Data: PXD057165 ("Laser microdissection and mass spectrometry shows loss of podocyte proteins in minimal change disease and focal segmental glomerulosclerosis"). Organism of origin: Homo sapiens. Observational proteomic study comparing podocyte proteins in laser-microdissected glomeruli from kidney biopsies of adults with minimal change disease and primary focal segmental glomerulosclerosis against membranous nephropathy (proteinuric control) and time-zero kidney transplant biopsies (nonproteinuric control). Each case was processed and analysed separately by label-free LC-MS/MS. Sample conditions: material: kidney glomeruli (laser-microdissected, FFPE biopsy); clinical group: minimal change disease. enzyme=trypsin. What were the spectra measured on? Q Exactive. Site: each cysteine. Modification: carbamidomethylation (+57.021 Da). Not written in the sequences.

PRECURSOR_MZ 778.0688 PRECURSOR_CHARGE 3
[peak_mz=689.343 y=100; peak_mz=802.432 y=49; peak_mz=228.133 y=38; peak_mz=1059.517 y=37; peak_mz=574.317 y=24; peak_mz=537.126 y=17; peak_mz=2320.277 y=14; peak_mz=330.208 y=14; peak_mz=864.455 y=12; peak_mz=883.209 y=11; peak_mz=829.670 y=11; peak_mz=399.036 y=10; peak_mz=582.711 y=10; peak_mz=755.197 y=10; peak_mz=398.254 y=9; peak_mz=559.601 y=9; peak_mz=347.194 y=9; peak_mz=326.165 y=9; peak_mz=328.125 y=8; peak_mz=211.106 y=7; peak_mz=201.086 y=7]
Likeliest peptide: LNLLDLDYELAEQLDNIAEK
Est. probability: 90%
Lower-ranked matches: n/a
Modifications: none; Chemical formula: C103H166N24O37; Calculated mass: 2331.1846 Da; Mass error: -0.0 ppm; Matched intensity: 65%; From protein: Collagen alpha-3(VI) chain (COL6A3, P12111); Residues: 2008-2027; Protein's organism: Homo sapiens; Stretches of unproven order: L1-N2, L3-A11, E12-Q13, N16-I17, A18-K20
Labelled peaks:
ion	m/z
y6	689.34
y7	802.43
b2	228.13
y9	1059.52
y5	574.32
y3	347.19
b2-NH3	211.11
int AE	201.09